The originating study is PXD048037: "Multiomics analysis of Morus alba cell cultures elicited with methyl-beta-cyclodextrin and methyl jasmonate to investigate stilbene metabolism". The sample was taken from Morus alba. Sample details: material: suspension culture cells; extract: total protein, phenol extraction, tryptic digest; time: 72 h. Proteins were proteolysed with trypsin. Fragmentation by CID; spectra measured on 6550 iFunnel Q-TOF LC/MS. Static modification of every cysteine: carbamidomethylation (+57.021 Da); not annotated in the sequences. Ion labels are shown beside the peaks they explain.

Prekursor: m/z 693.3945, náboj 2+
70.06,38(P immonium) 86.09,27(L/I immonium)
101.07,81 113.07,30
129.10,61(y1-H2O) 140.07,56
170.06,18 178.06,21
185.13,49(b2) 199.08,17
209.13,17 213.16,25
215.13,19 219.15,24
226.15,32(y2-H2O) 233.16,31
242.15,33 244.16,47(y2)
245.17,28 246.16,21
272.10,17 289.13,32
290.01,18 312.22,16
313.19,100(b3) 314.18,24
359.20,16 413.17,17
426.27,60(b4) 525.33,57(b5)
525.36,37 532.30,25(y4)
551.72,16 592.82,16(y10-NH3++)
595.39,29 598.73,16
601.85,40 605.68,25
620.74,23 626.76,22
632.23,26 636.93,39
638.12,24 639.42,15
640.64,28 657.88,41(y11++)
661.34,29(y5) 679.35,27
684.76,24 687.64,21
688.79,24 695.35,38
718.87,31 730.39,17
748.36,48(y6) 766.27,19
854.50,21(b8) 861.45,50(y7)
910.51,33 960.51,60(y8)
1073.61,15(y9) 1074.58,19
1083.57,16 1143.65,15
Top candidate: ALQLVLSECKPK
ID confidence: 99%
PTMs: only the fixed ones | Formula: C61H108N16O18S | Calculated mass: 1384.7748 Da | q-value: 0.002 | Protein match: ERBB-3 BINDING PROTEIN 1 (L484_012024, W9R290) | Peptide ends: one end was not made by the enzyme | Order not shown by the fragments: C9-K10, P11-K12